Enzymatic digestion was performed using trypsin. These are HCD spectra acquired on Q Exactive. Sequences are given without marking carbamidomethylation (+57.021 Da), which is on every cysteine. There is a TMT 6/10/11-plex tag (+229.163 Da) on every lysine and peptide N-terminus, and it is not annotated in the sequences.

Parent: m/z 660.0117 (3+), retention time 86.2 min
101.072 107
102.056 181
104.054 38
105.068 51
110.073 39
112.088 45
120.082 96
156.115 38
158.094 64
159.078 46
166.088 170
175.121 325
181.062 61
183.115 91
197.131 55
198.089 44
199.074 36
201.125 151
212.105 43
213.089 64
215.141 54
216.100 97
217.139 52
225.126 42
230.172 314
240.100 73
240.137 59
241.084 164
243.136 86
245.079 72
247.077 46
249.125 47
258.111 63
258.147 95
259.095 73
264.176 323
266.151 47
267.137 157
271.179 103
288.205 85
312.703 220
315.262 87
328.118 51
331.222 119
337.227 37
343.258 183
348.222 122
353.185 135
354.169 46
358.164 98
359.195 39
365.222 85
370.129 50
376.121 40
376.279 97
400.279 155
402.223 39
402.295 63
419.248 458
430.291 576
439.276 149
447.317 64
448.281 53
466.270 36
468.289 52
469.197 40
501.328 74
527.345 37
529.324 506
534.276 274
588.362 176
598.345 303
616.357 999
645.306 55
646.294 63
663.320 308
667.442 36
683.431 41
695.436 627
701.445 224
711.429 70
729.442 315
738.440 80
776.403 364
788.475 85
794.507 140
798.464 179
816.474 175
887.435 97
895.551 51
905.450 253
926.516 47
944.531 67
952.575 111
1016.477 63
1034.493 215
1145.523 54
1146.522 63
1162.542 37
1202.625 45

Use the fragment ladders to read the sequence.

The precursor ion (m/z 660.0117, charge 3+) has a neutral mass of 1977.013 Da.

y ions, from the C-terminus, starting at water plus a proton (19.018):
y1 175.121: +156.103 = R
y2 288.205: +113.084 = L/I
y3 419.248: +131.043 = M
y4 534.276: +115.028 = D
y5 663.320: +129.044 = E
y6 776.403: +113.083 = L/I
y7 905.450: +129.047 = E
y8 1034.493: +129.043 = E
y9 1162.542: +128.049 = Q
The last y ion falls 815.48 short of MH+, which corresponds to residues left unassigned

From the N-terminus, the b series, with one proton (1.007) as its origin:
b1 343.258: +342.251 = L/I with the terminal +229.16
b2 400.279: +57.021 = G
b3 529.324: +129.045 = E
b4 616.357: +87.033 = S
b5 729.442: +113.085 = L/I
b6 816.474: +87.032 = S
b7 944.531: +128.057 = Q
b9 1202.625: +258.094 = a mass that would fit E + E

The matching sequence is LGESLSQEELEDMIR, which has a calculated mass of 1976.993 Da. Note that the steps do not separate L from I.

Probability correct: 99%
Peak annotations:
b4	616.357
b3	529.324
y3	419.248
y6	776.403
y1	175.121
b5	729.442
intact tag	230.172
y5	663.320
b4-H2O	598.345
y4	534.276
y7	905.450
a5	701.445
y8	1034.493
b1	343.258
immonium E	102.056
b6-H2O	798.464
a4	588.362
b6	816.474
EE-H2O internal	241.084
b2	400.279
SL internal	201.125
immonium Q	101.072
y2-NH3	271.179
LED internal	358.164
SQ internal	216.100
y7-H2O	887.435
SL-H2O internal	183.115
a1	315.262
EL internal	243.136
a6	788.475
y2	288.205
a3	501.328
EE internal	259.095
QE-H2O internal	240.100
ED internal	245.079
b5-H2O	711.429
b7	944.531
y1-NH3	158.094
QE internal	258.111
y5-NH3	646.294
y8-H2O	1016.477
y9-NH3 iso1	1146.522
y5-H2O	645.306
y9-NH3	1145.523
EL-CO internal	215.141
b7-H2O	926.516
DM internal	247.077
b9	1202.625
immonium R-NH3	112.088
SQ-H2O internal	198.089
EL-H2O internal	225.126
EDM internal	376.121
y3-NH3	402.223
immonium M	104.054
y9	1162.542